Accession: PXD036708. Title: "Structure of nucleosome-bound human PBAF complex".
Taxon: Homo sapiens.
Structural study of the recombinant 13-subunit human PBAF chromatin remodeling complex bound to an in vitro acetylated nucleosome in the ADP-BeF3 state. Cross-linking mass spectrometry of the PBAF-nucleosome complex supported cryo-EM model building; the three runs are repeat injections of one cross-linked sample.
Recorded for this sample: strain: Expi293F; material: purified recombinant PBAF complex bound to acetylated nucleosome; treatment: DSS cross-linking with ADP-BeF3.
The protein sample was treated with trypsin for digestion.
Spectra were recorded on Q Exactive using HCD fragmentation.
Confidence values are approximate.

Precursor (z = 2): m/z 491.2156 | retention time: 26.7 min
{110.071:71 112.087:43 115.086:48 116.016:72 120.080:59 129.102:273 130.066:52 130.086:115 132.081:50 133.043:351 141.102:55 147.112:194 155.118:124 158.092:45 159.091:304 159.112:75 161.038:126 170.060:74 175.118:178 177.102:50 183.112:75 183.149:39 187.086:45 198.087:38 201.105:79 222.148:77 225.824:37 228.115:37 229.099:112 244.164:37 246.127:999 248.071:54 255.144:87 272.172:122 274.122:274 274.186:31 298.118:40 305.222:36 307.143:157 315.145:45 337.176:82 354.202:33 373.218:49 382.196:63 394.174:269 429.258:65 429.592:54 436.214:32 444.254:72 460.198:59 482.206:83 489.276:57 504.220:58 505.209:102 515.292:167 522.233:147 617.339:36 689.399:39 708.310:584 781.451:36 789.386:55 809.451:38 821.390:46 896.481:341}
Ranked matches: {"C(+57.02)LWQSC(+57.02)K": "almost certain"}
Molecular formula: C41H64N12O12S2
Mass error: -4.2 ppm
Cleavages seen: 6 of 6
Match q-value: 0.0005
Species: Homo sapiens
Neutral mass: 980.417 Da
Residues the ladder does not order: none
Assignments:
147.112  y1
307.143  y2
394.174  y3
522.233  y4
708.310  y5
821.390  y6
274.122  b2
460.198  b3
129.102  y1-H2O
130.086  y1-NH3
504.220  y4-H2O
505.209  y4-NH3
133.043  a1
246.127  a2
248.071  SC(+57.02) internal
315.145  WQ internal
159.091  Imm-W